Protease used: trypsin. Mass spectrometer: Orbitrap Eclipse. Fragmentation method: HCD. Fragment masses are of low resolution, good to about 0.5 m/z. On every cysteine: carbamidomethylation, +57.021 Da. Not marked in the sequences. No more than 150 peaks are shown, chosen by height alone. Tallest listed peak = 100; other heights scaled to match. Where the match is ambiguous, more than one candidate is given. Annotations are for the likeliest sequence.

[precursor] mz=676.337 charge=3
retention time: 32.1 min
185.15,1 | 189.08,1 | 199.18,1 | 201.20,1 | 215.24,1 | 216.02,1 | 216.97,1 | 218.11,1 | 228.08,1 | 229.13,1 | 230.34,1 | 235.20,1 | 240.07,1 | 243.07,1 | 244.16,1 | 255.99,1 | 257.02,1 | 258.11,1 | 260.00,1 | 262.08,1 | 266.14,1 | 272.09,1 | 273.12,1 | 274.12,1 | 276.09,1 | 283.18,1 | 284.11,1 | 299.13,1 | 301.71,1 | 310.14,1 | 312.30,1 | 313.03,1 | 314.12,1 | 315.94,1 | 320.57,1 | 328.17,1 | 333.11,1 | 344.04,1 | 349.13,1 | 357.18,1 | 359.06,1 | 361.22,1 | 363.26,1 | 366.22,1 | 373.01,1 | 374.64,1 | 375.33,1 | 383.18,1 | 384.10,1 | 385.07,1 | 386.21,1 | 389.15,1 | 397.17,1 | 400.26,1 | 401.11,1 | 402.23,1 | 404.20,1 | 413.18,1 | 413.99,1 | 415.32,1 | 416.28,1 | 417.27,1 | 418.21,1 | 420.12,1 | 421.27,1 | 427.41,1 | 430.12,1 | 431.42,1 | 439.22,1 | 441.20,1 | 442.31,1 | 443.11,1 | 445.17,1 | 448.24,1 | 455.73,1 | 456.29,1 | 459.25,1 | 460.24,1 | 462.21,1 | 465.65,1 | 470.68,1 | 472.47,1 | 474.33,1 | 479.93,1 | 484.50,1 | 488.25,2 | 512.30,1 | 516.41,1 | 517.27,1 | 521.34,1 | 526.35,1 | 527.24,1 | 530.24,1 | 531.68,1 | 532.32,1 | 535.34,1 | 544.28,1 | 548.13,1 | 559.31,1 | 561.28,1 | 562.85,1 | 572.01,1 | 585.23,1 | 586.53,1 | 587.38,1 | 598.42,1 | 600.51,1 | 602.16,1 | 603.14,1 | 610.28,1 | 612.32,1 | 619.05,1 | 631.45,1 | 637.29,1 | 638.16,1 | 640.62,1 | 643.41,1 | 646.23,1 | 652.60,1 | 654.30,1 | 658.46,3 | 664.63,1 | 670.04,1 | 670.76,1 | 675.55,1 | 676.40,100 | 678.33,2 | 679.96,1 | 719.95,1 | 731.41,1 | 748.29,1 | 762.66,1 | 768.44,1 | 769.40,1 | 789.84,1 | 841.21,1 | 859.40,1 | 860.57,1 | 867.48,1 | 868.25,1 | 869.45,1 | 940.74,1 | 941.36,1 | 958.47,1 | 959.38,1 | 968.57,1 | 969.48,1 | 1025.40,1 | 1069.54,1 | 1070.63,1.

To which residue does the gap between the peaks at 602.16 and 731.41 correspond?
The two peaks differ by 129.25; this matches glutamate (E), residue mass 129.04.

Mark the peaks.
mz,ion
284.11,y_2 +HK
397.17,y_3 +I
199.18,y_3²⁺
526.35,y_4 +E
654.30,y_5 +Q
768.44,y_6 +N
867.48,y_7 +V
968.57,y_8 +T
1069.54,y_9 +T
535.34,y_9²⁺
272.09,b_2 +RD
442.31,b_4 +AV
602.16,b_5 +C
301.71,b_5²⁺
731.41,b_6 +E
366.22,b_6²⁺
859.40,b_7 +Q
958.47,b_8 +V
479.93,b_8²⁺
530.24,b_9²⁺ +T
266.14,y_2-H2O
443.11,b_4 isotope
527.24,y_4 isotope
603.14,b_5 isotope
769.40,y_6 isotope
860.57,b_7 isotope
959.38,b_8 isotope
969.48,y_8 isotope
1070.63,y_9 isotope

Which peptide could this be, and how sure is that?
RDAVCEQVTTVNQEIHK [high, 99%]

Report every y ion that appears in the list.
y2, y3, y4, y5, y6, y7, y8 and y9.

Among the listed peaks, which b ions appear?
b2, b4, b5, b6, b7, b8 and b9.